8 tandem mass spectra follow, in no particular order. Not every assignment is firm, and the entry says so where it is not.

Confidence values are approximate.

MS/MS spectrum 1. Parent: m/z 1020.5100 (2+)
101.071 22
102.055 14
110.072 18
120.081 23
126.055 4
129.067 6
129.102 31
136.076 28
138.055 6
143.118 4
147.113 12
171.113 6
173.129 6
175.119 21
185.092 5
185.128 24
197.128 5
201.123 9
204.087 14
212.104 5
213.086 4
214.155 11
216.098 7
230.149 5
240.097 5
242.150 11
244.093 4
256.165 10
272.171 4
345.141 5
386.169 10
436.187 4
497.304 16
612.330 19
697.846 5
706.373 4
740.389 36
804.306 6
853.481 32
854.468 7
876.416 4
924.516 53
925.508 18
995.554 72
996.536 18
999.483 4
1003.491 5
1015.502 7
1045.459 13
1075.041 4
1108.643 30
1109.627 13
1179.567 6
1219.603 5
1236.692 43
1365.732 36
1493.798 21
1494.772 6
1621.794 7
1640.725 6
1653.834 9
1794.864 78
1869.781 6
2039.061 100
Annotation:
185.128	y1 +R[+10.0083]
256.165	y2 +A
497.304	y4 +QL
612.330	y5 +D
740.389	y6 +Q
853.481	y7 +L
924.516	y8 +A
995.554	y9 +A
1108.643	y10 +L
1236.692	y11 +Q
1365.732	y12 +E
1493.798	y13 +Q
804.306	b7
1045.459	b9 +QL
345.141	internal SEQ
386.169	internal EQQ
101.071	immonium Q
102.055	immonium E
Match: MASEQQEQLAALQDQLAR[+10.0083] (confidence 99%)
Molecular formula: C77[13C]6H140N22[15N]4O31S | Bonds covered: 12 of 17 | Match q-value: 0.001 | Order not shown by the fragments: M1-Q5, Q15-L16

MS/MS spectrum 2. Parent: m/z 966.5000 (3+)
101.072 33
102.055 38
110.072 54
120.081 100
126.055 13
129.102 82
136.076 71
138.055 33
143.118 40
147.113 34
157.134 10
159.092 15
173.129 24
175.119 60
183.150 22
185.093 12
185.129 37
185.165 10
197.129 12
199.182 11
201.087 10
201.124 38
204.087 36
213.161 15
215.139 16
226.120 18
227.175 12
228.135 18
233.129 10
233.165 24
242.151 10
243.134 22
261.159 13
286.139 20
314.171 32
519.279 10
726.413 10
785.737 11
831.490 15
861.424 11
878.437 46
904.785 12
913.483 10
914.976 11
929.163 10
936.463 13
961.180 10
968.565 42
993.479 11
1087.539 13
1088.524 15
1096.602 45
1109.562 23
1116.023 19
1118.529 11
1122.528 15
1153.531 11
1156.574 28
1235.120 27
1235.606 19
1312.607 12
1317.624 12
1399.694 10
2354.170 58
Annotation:
175.119	y1 +R
831.490	y7
968.565	y8 +H
1096.602	y9 +Q
726.413	y12^2 +ELI
2354.170	y19
1235.120	y20^2 +D
185.129	b2 +LA
314.171	b3 +E
157.134	a2
101.072	immonium Q
102.055	immonium E
110.072	immonium H
136.076	immonium Y
Match: LAEIDHTEEDYKELIQHTLLESLR via the M+2 peak (confidence 90%)
Molecular formula: C127H203N33O44 | Bonds covered: 9 of 23 | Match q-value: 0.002 | Order not shown by the fragments: L1-A2, H6-K12, E13-I15, T18-L23

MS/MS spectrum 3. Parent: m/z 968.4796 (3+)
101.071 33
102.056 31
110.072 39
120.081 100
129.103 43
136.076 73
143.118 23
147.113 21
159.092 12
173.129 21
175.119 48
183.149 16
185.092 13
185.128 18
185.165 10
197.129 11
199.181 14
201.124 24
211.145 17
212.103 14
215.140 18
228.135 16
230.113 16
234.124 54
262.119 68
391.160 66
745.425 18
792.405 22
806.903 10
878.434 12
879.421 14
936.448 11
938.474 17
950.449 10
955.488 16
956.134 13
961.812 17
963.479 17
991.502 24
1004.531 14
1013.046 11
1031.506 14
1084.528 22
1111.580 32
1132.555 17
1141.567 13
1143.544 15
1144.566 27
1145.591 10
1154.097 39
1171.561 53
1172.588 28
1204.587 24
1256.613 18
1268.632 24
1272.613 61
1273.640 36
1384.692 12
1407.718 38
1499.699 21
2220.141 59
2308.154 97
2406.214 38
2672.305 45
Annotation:
175.119	y1 +R
955.488	y7
1084.528	y8 +E
1171.561	y9 +S
1272.613	y10 +T
2672.305	y22
230.113	b2 +QT
1273.640	b11
938.474	y7-NH3
2220.141	y18-NH3
212.103	b2-H2O
1143.544	b10-NH3
1256.613	b11-NH3
1384.692	b12-H2O
1499.699	b13-NH3
806.903	b14-NH3^2
101.071	a1
961.812	precursor-H2O^3
102.056	immonium E
120.081	immonium F
136.076	immonium Y
Match: QTYGNTREPLLENLTSEYDLELFR via the M+2 peak (confidence 80%) or QTYGNTREPLLEN[+0.9840]LTSEYDLELFR via the M+1 peak (confidence 10%)

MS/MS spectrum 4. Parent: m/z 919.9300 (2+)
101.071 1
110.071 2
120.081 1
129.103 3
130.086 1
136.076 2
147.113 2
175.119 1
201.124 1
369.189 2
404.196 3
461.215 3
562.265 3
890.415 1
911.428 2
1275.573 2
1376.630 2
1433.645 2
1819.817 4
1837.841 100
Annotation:
175.119	y1 +R
890.415	y8-NH3
Match: LESSAGSLADVSLESGC[+57.0215]R via the M+1 peak (confidence 45%)

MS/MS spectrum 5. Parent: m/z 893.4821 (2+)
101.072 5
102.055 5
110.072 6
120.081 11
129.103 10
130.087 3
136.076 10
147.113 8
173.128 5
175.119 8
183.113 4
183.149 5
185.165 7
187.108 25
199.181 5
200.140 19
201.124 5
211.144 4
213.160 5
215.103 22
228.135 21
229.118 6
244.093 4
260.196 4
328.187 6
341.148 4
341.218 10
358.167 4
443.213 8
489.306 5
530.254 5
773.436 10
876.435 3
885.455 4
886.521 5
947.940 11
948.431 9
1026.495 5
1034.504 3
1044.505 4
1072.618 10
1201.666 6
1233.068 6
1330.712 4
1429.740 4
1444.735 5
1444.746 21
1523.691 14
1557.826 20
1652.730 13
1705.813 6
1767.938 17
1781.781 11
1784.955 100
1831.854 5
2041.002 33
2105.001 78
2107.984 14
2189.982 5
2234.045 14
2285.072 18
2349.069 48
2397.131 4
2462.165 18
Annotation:
147.113	y1 +K
260.196	y2 +L
489.306	y4 +TQ
773.436	y6 +HF
886.521	y7 +L
1072.618	y9 +SV
1201.666	y10 +E
1330.712	y11 +E
1444.746	y12 +N
1557.826	y13 +L
228.135	b2 +NL
341.218	b3 +L
129.103	y1-H2O
130.087	y1-NH3
200.140	a2
1784.955	precursor
101.072	immonium Q
102.055	immonium E
110.072	immonium H
120.081	immonium F
Match: NLLNEESVLHFTQLK via the M+1 peak (confidence 99%)
Molecular formula: C80H129N21O25 | Bonds covered: 10 of 14 | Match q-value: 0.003 | Order not shown by the fragments: N1-L2, S7-V8, H10-F11, T12-Q13

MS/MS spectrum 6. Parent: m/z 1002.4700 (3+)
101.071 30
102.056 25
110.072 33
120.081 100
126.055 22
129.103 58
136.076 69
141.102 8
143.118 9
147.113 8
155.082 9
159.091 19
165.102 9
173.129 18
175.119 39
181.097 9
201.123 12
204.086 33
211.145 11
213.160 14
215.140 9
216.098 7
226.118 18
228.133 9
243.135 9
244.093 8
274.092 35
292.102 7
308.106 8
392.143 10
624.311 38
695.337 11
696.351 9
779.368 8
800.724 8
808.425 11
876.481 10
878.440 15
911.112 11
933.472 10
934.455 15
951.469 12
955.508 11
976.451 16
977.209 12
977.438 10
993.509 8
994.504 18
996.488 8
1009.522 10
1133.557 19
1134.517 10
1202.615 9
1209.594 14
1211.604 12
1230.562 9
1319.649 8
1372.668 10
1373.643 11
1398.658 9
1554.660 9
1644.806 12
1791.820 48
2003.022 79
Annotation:
175.119	y1 +R
624.311	y6
695.337	y7 +A
808.425	y8 +L
994.504	y9 +W
1209.594	y11 +SQ
1372.668	y12 +Y
392.143	b3 +EFD
976.451	b9
102.056	a1
101.071	immonium Q
120.081	immonium F
136.076	immonium Y
159.091	immonium W
Match: EFDLPATAMPNTEN[+0.9840]VYSQWLAGYAASR via the M+2 peak (confidence 45%) or EFDLPATAMPN[+0.9840]TENVYSQWLAGYAASR via the M+2 peak (confidence 25%) or EFDLPATAMPNTENVYSQWLAGYAASR via the M+3 peak (confidence 20%)

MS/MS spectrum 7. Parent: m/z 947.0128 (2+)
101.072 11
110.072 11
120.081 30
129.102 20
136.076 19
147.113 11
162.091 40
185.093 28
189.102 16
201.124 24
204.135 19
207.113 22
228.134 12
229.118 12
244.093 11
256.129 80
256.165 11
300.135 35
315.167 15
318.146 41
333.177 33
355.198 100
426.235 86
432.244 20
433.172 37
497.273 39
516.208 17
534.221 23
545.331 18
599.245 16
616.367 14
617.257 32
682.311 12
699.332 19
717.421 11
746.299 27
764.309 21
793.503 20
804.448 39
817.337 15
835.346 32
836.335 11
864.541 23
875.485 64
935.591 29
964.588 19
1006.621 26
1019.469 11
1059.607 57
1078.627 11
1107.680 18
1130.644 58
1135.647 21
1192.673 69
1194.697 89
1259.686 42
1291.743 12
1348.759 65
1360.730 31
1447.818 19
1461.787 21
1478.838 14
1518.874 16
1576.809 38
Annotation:
793.503	y9
864.541	y10 +A
935.591	y11 +A
1006.621	y12 +A
1107.680	y13 +T
1194.697	y14 +S
1478.838	y17 +GNL
804.448	y18^2 +E
229.118	b2 +DI
699.332	b7
545.331	y13-H2O^2
682.311	b7-NH3
201.124	a2
Match: DIGEGNLSTAAAAALAAAAVK[+8.0142] (confidence 90%)
Molecular formula: C74[13C]6H137N21[15N]2O29 | Bonds covered: 9 of 20 | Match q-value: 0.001 | Order not shown by the fragments: D1-I2, G5-L7, A13-K21

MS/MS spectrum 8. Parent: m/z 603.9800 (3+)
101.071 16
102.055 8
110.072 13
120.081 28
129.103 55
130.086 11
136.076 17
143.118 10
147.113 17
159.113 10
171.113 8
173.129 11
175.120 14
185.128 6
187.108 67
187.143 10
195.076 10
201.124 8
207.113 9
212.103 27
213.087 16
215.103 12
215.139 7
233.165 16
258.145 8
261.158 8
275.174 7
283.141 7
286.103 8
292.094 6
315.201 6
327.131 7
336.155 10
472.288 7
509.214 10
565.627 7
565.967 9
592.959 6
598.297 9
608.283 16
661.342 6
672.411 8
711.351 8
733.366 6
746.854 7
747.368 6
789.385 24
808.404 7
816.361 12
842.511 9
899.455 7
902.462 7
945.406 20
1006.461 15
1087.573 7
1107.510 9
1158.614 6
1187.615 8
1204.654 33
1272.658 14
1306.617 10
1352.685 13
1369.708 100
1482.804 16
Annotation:
147.113	y1 +K
275.174	y2 +Q
1087.573	y9
1158.614	y10 +A
1272.658	y11 +N
1369.708	y12 +P
1482.804	y13 +L
565.627	y15^3 +PD
212.103	b2 +NP
327.131	b3 +D
129.103	y1-H2O
130.086	y1-NH3
258.145	y2-NH3
1352.685	y12-NH3
195.076	b2-NH3
283.141	internal PNA
101.071	immonium Q
102.055	immonium E
565.967	y15^3 isotope
Match: NPDLPNAAQVQKEEQK via the M+1 peak (confidence 99%)
Molecular formula: C76H125N23O28 | Bonds covered: 9 of 15 | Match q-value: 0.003 | Order not shown by the fragments: A8-E14

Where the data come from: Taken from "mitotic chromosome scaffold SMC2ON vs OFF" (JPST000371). Species: Gallus gallus. Protein digestion was performed with trypsin. Spectra were acquired on LTQ Orbitrap Velos.